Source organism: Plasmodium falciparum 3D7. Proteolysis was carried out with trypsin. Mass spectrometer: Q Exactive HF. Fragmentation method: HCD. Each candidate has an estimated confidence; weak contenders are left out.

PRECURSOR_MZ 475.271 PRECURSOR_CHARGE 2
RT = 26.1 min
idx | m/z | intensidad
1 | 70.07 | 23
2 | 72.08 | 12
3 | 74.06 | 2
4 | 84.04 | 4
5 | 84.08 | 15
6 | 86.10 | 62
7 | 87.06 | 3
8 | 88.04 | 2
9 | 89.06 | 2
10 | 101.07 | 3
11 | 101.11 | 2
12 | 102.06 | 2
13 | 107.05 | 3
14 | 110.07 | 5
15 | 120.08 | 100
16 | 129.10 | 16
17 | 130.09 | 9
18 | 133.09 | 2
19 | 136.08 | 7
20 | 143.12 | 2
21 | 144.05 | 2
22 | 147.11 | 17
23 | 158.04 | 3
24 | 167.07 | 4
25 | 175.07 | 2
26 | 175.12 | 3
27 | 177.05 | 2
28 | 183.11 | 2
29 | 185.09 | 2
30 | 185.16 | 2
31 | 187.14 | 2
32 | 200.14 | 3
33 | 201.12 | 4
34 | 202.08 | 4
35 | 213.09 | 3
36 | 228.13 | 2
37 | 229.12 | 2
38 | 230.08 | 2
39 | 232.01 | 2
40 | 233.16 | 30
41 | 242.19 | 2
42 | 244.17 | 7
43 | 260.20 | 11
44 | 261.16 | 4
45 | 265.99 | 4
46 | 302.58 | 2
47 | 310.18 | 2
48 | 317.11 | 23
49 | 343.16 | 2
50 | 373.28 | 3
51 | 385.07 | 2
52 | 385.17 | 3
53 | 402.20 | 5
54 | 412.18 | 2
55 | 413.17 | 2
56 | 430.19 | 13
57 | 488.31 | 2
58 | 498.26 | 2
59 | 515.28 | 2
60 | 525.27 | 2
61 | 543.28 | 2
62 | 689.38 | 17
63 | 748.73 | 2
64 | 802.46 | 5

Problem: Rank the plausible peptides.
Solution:
1) FLSNDILK, 99%

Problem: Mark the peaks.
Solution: y1 +K = 147.11, y2 +L = 260.20, y3 +I = 373.28, y4 +D = 488.31, y6 +SN = 689.38, y7 +L = 802.46, b2 +FL = 261.16, y1-H2O = 129.10, y1-NH3 = 130.09, y2-H2O = 242.19, a2 = 233.16, int LS-H2O = 183.11, int LS = 201.12, int SN = 202.08, int DI = 229.12, int ND = 230.08, int SND = 317.11, int NDI = 343.16, int LSND = 430.19, immonium K-NH3 = 84.08, immonium L/I = 86.10, immonium N = 87.06, immonium D = 88.04, immonium K = 101.11, immonium F = 120.08

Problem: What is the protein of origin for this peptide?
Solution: Transportin (PF3D7_0627700, C6KTB3), residues 92 to 99.

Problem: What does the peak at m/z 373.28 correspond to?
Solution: The m/z 373.28 peak is y3, meaning the last 3 residues (ILK), charge 1+.

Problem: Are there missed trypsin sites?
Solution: Zero missed sites.